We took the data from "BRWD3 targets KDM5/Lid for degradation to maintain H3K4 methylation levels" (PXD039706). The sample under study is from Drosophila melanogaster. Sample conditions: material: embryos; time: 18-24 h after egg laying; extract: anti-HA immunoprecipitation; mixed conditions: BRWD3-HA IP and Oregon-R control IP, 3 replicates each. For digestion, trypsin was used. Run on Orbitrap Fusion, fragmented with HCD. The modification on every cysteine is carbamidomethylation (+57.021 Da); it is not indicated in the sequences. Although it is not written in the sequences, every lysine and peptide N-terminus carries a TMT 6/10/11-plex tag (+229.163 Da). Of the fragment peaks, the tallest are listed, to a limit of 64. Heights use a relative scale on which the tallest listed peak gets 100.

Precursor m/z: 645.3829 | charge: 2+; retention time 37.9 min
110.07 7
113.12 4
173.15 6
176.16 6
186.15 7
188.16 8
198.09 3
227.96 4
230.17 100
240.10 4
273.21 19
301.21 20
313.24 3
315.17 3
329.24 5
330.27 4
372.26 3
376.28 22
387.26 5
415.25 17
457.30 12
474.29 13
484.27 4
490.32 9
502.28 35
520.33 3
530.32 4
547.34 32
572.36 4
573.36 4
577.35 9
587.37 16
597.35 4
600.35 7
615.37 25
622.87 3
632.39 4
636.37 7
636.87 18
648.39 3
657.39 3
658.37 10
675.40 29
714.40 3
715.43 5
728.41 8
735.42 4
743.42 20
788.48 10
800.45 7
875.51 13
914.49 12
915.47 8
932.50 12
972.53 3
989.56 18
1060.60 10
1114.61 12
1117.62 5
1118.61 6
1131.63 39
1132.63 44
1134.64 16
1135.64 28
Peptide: ANSIQGNK
Confidence: very high
Could also be: none
PTMs: only the fixed ones; Molecular formula: C49[13C]8H98N14[15N]2O17; Precursor mass error: +0.6 ppm; Intensity explained: 60%; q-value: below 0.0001; Residues whose order the peaks leave open: none
Assignments:
110.07 7 unassigned
113.12 4 unassigned
173.15 6 unassigned
176.16 6 unassigned
186.15 7 unassigned
188.16 8 unassigned
198.09 3 unassigned
227.96 4 unassigned
230.17 100 tag ion
240.10 4 unassigned
273.21 19 a1
301.21 20 b1
313.24 3 unassigned
315.17 3 internal NSI
329.24 5 unassigned
330.27 4 unassigned
372.26 3 unassigned
376.28 22 y1
387.26 5 a2
415.25 17 b2
457.30 12 unassigned
474.29 13 a3
484.27 4 b3-18
490.32 9 y2
502.28 35 b3
520.33 3 unassigned
530.32 4 unassigned
547.34 32 y3
572.36 4 unassigned
573.36 4 unassigned
577.35 9 unassigned
587.37 16 a4
597.35 4 b4-18
600.35 7 unassigned
615.37 25 b4
622.87 3 unassigned
632.39 4 unassigned
636.37 7 parent-18^2
636.87 18 parent-17^2
648.39 3 unassigned
657.39 3 y4-18
658.37 10 y4-17
675.40 29 y4
714.40 3 unassigned
715.43 5 a5
728.41 8 unassigned
735.42 4 unassigned
743.42 20 b5
788.48 10 y5
800.45 7 b6
875.51 13 y6
914.49 12 b7
915.47 8 unassigned
932.50 12 unassigned
972.53 3 y7-17
989.56 18 y7
1060.60 10 unassigned
1114.61 12 unassigned
1117.62 5 unassigned
1118.61 6 unassigned
1131.63 39 unassigned
1132.63 44 unassigned
1134.64 16 unassigned
1135.64 28 unassigned